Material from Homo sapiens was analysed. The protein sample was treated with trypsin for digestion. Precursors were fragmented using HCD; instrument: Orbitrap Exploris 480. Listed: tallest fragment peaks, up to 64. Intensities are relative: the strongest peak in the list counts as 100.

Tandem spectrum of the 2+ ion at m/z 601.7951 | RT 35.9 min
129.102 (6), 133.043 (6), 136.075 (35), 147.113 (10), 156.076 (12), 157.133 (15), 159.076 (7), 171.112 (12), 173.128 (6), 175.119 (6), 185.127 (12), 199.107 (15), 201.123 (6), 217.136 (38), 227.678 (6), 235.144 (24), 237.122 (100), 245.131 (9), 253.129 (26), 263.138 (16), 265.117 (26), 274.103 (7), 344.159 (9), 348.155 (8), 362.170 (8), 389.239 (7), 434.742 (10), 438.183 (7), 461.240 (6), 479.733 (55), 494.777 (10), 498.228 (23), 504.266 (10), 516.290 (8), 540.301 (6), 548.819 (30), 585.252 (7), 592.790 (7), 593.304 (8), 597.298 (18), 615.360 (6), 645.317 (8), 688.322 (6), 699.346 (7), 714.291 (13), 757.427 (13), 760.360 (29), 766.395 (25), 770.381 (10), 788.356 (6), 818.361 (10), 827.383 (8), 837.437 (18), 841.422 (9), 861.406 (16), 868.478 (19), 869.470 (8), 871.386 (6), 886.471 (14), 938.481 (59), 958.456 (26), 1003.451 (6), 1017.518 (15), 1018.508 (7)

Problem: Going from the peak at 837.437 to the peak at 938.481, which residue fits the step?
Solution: The peaks are 101.044 apart, matching threonine (T) with residue mass 101.048.

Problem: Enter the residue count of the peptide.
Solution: Length: 10 residues.

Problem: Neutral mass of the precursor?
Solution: 1201.576 Da [(m/z − 1.00728) × 2].

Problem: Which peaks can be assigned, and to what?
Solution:
- 147.113: y1 +K
- 389.239: y3 +LE
- 504.266: y4 +D
- 766.395: y6 +YV
- 837.437: y7 +A
- 938.481: y8 +T
- 265.117: b2 +TY
- 129.102: y1-H2O
- 348.155: b3-H2O
- 237.122: a2
- 592.790: p-H2O^2
- 136.075: imm. Y

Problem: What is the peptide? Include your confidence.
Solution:
1. TYTAYVDLEK (prob. 90%)

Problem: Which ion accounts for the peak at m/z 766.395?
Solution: That's y6 at m/z 766.395, in other words the last 6 residues (YVDLEK), charge 1+.